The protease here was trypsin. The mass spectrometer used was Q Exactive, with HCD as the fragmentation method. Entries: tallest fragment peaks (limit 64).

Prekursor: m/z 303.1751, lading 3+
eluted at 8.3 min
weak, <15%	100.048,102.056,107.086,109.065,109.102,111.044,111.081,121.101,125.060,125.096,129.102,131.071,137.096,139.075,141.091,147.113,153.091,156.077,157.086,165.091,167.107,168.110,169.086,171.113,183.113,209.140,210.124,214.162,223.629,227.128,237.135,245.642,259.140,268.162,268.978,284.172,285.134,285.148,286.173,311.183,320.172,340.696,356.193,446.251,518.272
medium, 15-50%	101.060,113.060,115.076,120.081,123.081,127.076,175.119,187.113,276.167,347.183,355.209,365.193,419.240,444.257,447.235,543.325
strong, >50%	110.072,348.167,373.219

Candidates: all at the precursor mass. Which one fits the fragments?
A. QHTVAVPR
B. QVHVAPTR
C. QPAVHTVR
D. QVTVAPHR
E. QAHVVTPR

Selected: B, QVHVAPTR.

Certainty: 99%
Explained peaks: {"110.072": "imm H", "171.113": "internal VA", "175.119": "y1", "187.113": "y3²⁺", "209.140": "internal VH-CO", "210.124": "b2-H2O", "223.629": "b4-H2O²⁺", "237.135": "internal VH", "259.140": "y2-NH3", "276.167": "y2", "340.696": "y6²⁺", "347.183": "b3-H2O", "348.167": "b3-NH3", "355.209": "y3-H2O", "356.193": "y3-NH3", "365.193": "b3", "373.219": "y3", "444.257": "y4", "446.251": "b4-H2O", "447.235": "b4-NH3", "518.272": "b5-NH3", "543.325": "y5"}